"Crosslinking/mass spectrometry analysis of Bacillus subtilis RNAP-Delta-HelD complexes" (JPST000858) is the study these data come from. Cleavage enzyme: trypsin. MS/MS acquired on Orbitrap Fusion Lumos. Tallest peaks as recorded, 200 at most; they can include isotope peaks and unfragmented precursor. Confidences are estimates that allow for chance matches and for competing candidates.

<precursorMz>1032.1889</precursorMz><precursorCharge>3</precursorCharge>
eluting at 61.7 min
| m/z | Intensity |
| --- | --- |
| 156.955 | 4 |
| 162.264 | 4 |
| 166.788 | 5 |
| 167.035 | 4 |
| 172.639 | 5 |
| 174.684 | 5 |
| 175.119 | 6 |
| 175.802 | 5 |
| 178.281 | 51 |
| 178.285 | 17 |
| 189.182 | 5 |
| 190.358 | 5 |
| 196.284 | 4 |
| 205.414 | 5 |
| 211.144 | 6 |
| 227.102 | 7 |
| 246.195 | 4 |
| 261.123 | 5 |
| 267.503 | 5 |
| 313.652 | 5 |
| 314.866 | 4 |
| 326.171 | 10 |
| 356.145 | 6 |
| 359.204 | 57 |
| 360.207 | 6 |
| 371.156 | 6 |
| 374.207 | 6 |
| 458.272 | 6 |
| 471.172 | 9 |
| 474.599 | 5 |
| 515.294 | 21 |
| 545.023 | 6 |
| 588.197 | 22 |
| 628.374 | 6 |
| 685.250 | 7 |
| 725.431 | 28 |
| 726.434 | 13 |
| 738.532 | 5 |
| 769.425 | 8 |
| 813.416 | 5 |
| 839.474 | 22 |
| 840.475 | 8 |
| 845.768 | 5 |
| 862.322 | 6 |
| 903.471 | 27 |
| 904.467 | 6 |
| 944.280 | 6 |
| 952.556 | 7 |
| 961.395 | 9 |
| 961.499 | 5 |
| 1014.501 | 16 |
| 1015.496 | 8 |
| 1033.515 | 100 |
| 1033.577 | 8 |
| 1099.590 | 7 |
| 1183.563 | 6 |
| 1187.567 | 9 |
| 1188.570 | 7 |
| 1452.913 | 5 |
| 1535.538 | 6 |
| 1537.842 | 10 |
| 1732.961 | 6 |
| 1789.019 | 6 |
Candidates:
1) LVPEEDMPYLPDGTPIDIM[+15.9949]LNPLGVPSR (prob. 90%)
Modifications: oxidation on M19; Chemical formula: C138H220N32O44S2; Share of listed intensity explained: 38%; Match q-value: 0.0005; Neutral mass: 3093.545 Da; Order taken from the database: L1-L10, P11-T14, P15-I18, P26-S27
Peak assignments:
175.119 → y1 +R
359.204 → y3 +PS
458.272 → y4 +V
515.294 → y5 +G
628.374 → y6 +L
725.431 → y7 +P
839.474 → y8 +N
952.556 → y9 +L
1099.590 → y10 +M[+15.9949]
1537.842 → y14
769.425 → y14²⁺
1187.567 → b10
326.171 → internal VPE
356.145 → internal PEE
371.156 → internal PDGT
374.207 → internal PYL
471.172 → internal PEED
360.207 → y3+i
726.434 → y7+i
840.475 → y8+i
1188.570 → b10+i